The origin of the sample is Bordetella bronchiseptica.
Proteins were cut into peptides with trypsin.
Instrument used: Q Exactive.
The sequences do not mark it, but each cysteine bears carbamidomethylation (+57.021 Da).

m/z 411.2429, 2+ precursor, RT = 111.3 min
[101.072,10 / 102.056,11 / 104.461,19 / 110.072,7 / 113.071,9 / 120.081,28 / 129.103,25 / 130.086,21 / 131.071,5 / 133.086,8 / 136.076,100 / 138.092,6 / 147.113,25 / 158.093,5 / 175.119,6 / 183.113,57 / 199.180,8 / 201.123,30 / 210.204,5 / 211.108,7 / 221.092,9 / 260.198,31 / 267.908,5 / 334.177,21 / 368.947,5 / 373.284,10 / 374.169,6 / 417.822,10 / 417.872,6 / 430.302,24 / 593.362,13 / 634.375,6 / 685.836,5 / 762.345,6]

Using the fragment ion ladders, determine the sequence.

The 2+ precursor ion, m/z 411.2429, has neutral mass 820.471 Da.

The y ladder begins at 19.018 (water plus a proton) and is read from the C-terminus:
y1 147.113: +128.095 = K
y2 260.198: +113.085 = L/I
y3 373.284: +113.086 = L/I
y4 430.302: +57.018 = G
y5 593.362: +163.060 = Y
Delta mass, final y ion to intact peptide (MH+): 228.12 = a gap (could be D + L/I, or E + V, in either order)

These steps get as far as <228.12>YGLLK, leaving the gaps open. L is written for L/I.

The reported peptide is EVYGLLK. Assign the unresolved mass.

228.12 Da is EV, whose residues add up to 228.111.
The peptide's calculated mass is 820.469 Da.

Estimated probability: 99%
Marked peaks:
mz,ion
102.06,a1
129.10,y1-H2O
130.09,y1-NH3
136.08,Imm-Y
147.11,y1
201.12,a2
211.11,b2-H2O
221.09,internal YG
260.20,y2
334.18,internal YGL
373.28,y3
374.17,b3-H2O
430.30,y4
593.36,y5